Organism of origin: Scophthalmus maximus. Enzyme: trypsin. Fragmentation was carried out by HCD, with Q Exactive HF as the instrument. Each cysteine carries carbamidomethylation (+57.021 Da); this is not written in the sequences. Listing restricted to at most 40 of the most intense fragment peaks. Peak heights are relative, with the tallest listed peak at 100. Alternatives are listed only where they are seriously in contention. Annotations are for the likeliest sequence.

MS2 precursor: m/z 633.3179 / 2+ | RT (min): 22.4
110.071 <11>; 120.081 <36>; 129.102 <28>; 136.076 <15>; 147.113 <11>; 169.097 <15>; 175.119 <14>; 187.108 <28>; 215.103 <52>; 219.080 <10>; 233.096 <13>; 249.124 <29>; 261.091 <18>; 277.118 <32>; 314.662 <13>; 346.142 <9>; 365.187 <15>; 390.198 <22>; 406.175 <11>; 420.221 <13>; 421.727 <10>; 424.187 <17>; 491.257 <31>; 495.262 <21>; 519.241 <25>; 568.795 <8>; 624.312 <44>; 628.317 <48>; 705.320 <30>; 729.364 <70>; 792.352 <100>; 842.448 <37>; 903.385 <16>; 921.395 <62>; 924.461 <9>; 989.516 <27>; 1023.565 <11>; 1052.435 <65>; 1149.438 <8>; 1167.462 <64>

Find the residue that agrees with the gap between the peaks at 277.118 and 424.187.
The step is 147.069; phenylalanine (F) has residue mass 147.068 and matches it.

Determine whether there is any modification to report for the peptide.
No modification to report.

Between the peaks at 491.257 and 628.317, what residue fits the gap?
Gap 137.060: histidine (H), residue mass 137.059.

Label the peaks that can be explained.
175.119 [y(1) +R], 420.221 [y(4) +SSA], 491.257 [y(5) +A], 628.317 [y(6) +H], 314.662 [y(6)++], 729.364 [y(7) +T], 365.187 [y(7)++], 842.448 [y(8) +L], 421.727 [y(8)++], 989.516 [y(9) +F], 495.262 [y(9)++], 568.795 [y(10)++ +F], 277.118 [b(2) +EF], 424.187 [b(3) +F], 406.175 [b(3)-H2O], 249.124 [a(2)], 624.312 [prec-H2O++], 110.071 [immonium H], 120.081 [immonium F]

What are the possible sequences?
EFFLTHASSAR
Match confidence: 99%
Other candidates: nothing close
Probable co-eluting peptide: VDMESWENEK, charge 2, m/z 633.77; its peaks: 147.113 [y(1)], 215.103 [b(2)], 346.142 [b(3)], 390.198 [y(3)], 519.241 [y(4)], 705.320 [y(5)], 792.352 [y(6)], 921.395 [y(7)], 1052.435 [y(8)], 1167.462 [y(9)]